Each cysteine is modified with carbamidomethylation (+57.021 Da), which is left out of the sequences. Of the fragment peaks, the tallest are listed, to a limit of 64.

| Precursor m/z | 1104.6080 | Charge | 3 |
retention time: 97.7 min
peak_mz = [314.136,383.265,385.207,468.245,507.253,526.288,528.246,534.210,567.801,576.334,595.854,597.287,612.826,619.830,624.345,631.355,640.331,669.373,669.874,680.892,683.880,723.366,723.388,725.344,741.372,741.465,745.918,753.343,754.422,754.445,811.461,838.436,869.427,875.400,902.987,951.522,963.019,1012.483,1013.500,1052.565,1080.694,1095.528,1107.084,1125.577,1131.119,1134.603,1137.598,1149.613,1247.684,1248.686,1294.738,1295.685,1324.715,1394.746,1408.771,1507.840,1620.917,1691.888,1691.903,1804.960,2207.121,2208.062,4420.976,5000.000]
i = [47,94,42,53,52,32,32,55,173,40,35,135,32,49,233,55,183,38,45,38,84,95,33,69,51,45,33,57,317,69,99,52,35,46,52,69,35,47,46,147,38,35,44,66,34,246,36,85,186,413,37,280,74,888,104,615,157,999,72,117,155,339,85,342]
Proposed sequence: VLAVPIHSDMALFLIPTDVNLTLLQESAYK
Certainty: 0.90
Explained intensity: 58% | Backbone bonds with an ion: 12 of 29 | Observed mass: 3310.802 Da | Residues whose order the peaks leave open: V1-V4, P5-A11, P16-L21, S27-K30
Fragment annotation: 468.245: y4, 597.287: y5, 725.344: y6, 838.436: y7, 951.522: y8, 1052.565: y9, 1691.888: y15, 1804.960: y16, 902.987: y16++, 383.265: b4, 1134.603: b11, 567.801: b11++, 1247.684: b12, 624.345: b12++, 1394.746: b13, 1507.840: b14, 754.422: b14++, 1620.917: b15, 314.136: int. PTD, 640.331: int. PTDVNL

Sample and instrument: This one is from Adineta vaga. Recorded for this sample: material: whole animal soluble protein extract. The proteins underwent trypsin digestion. Mass spectrometer: timsTOF Pro.